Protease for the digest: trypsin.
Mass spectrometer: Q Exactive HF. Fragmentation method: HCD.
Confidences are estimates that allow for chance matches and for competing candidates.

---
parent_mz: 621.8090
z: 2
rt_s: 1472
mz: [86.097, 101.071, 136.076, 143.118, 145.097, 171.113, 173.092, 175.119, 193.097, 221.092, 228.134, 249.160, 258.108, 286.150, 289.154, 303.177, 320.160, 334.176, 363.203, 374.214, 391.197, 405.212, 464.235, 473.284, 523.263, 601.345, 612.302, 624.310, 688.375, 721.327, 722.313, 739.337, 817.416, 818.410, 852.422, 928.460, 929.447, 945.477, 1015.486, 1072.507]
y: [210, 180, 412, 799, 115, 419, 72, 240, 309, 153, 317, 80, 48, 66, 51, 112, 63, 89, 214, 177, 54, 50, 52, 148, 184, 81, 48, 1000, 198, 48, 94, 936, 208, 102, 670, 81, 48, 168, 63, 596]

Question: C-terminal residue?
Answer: Arginine (R)

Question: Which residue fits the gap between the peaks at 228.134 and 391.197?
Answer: They sit 163.063 apart, and that matches tyrosine (Y) (residue mass 163.063).

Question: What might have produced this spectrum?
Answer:
1. AVGYLN[+0.9840]TGYQR - near certain

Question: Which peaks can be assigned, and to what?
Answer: 175.12 [y1] | 303.18 [y2] | 523.26 [y4] | 624.31 [y5] | 739.34 [y6] | 852.42 [y7] | 1015.49 [y8] | 1072.51 [y9] | 171.11 [b2] | 228.13 [b3] | 391.20 [b4] | 286.15 [y2-NH3] | 721.33 [y6-H2O] | 722.31 [y6-NH3] | 143.12 [a2] | 363.20 [a4] | 193.10 [int(GY-CO)] | 221.09 [int(GY)] | 320.16 [int(VGY)] | 334.18 [int(GYL)] | 86.10 [imm L/I] | 101.07 [imm Q] | 136.08 [imm Y]

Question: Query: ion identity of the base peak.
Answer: The peak at m/z 624.310 comes from y5, that is, the last 5 residues (TGYQR), charge 1+.

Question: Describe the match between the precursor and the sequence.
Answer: Expected m/z 621.8093; deviation -0.5 ppm.

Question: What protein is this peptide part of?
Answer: Alpha-2-macroglobulin (A2M, A0A452R4E0, Ursus americanus), residues 1010 to 1020; it is shared, with other genes numbering 2.